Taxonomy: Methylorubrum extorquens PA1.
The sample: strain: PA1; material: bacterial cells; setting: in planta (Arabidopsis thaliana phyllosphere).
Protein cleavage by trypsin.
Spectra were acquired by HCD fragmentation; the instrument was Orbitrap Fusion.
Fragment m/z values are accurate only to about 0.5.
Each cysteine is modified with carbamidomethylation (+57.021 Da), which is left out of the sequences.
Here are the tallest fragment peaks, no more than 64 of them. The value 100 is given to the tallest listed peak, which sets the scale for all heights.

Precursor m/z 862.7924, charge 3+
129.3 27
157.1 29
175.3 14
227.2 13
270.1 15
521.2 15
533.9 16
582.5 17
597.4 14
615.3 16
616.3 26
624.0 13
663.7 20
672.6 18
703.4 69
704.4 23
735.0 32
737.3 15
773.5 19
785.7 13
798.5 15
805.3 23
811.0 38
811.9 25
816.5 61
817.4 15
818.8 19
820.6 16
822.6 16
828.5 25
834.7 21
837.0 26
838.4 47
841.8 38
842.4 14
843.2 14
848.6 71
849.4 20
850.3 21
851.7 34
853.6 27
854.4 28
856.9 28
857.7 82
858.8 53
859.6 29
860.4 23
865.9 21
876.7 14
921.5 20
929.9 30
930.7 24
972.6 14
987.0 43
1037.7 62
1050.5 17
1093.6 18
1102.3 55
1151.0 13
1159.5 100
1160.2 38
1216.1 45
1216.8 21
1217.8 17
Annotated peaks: 175.3 [y1 +R], 616.3 [y5], 703.4 [y6 +S], 816.5 [y7 +L], 1216.8 [y11], 737.3 [y13++ +KK], 865.9 [y15++ +EE], 929.9 [y16++ +Q], 735.0 [y19+++ +ETL], 1159.5 [y20++ +D], 1216.1 [y21++ +L], 811.0 [y21+++], 157.1 [b1 +[Carbamyl]-L], 270.1 [b2 +L], 615.3 [b5 +DET], 1050.5 [b18++], 798.5 [y7-H2O], 597.4 [b5-H2O], 838.4 [b7-H2O], 820.6 [b14-H2O++], 828.5 [a7], 704.4 [y6 13C], 817.4 [y7 13C], 1217.8 [y11 13C]
Rank 1: [Carbamyl]-LLDETLQEEKKTDALLSQIAER, probability 85%; else none of these, probability 15%
PTMs: carbamylation on the N-terminus
Molecular formula: C110H188N30O41
Share of listed intensity explained: 40%
Neutral mass: 2585.355 Da
Order not shown by the fragments: E4-T5, T12-L15, I19-E21